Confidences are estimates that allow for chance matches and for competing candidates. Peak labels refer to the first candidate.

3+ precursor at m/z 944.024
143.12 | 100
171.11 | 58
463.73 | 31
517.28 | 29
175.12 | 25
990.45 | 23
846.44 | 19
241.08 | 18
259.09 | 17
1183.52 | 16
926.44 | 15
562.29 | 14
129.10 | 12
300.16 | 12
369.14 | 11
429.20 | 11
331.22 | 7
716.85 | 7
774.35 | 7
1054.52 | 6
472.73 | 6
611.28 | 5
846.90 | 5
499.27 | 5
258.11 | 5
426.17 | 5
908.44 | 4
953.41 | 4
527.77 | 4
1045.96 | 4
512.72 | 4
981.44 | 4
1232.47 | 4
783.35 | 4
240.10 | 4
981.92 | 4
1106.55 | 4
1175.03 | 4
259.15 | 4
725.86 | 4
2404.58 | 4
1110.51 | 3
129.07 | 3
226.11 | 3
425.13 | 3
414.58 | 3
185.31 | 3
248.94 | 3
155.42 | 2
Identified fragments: no assignments
Likeliest peptide: unknown
Observed mass: 2829.050 Da

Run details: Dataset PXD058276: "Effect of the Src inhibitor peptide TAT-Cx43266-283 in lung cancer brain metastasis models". Source species: Mus musculus. Sample details: extract: phosphopeptides (titanium dioxide enrichment). The digesting enzyme was trypsin. Instrument = Q Exactive.